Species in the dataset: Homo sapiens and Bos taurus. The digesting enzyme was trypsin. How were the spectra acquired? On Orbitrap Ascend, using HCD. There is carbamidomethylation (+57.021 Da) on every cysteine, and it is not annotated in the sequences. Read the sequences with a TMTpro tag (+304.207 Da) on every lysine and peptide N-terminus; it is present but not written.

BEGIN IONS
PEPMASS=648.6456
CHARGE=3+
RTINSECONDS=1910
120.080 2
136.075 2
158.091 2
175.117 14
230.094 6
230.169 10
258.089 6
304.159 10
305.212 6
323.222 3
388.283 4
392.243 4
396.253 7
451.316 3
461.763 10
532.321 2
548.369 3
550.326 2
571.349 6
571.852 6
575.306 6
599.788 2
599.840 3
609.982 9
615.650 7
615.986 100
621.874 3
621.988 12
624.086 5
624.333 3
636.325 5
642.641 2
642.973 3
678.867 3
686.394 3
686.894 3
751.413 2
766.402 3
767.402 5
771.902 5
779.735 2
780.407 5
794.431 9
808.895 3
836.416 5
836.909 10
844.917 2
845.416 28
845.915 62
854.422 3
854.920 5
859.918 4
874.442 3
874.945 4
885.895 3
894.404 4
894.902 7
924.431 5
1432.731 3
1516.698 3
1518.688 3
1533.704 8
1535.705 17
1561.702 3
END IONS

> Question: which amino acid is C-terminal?
Arginine, written R.

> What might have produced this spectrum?
SNS(ph)FSDKGEER
Reliability: very likely, 90%

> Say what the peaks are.
imm F at 120.08 | y1-NH3+ at 158.09 | y1+ at 175.12 | y2+ at 304.16 | cleaved tag at 305.21 | b1+ at 392.24 | y5++ at 461.76 | b3-H3PO4+ at 575.31 | p-H3PO4+++ at 615.99 | y8++ at 636.33 | p-H2O+++ at 642.64 | p-NH3+++ at 642.97 | b7-H3PO4++ at 678.87 | b9-H3PO4++ at 771.90 | b10-H3PO4++ at 836.42 | b6-H3PO4+ at 924.43